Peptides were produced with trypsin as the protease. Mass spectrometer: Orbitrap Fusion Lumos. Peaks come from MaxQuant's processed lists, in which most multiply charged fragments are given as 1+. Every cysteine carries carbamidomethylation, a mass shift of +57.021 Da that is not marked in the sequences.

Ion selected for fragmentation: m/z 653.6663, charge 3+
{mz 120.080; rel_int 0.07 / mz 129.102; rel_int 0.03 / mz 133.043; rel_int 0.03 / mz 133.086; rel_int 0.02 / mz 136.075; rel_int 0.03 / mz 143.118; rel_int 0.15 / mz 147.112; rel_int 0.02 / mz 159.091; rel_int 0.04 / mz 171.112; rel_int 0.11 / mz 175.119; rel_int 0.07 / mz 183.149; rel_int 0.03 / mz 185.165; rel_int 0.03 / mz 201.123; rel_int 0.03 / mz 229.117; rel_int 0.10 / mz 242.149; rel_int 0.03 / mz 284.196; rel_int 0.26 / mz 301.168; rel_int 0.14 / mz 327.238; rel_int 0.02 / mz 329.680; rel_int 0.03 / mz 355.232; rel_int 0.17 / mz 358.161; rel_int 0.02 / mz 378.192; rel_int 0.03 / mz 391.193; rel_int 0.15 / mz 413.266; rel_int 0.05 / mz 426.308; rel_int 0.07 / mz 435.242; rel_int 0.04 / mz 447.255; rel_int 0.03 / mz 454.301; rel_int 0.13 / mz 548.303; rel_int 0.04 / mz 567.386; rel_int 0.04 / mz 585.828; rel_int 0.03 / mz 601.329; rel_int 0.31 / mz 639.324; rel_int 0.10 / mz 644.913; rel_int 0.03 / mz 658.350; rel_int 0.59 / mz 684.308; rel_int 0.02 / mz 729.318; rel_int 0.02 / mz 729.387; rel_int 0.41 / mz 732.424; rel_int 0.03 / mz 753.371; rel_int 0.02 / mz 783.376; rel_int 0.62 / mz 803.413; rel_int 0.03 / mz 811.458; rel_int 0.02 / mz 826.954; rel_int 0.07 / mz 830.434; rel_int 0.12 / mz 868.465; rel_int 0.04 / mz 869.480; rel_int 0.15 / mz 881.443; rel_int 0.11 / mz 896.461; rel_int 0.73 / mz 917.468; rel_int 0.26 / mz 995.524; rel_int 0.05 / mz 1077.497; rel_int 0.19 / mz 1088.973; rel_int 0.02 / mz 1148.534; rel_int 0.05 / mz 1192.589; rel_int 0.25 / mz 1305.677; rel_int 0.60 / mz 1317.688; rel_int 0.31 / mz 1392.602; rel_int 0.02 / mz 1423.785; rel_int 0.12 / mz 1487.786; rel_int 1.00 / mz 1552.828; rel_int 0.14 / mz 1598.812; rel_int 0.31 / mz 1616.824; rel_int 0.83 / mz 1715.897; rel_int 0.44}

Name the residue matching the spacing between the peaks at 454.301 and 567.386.
Difference 113.085, in line with leucine or isoleucine (L/I) (residue mass 113.084).

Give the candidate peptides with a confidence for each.
GILAVLDEACSTAGPITDR - very high, 99%

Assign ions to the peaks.
  658.350 y(6)
  729.387 y(7)
  601.329 y(5)
  284.196 b(3)
  917.468 y(9)
  1077.497 y(10)
  355.232 b(4)
  391.193 y(3)
  143.118 a(2)
  301.168 y(5) 2+
  454.301 b(5)
  830.434 y(8)
  171.112 b(2)
  426.308 a(5)
  175.119 y(1)
  1148.534 y(11)
  567.386 b(6)
  329.680 y(6) 2+
  133.043 imm(C(cam))
  811.458 b(8)
  327.238 a(4)
  358.161 internal LDE
  1392.602 y(13)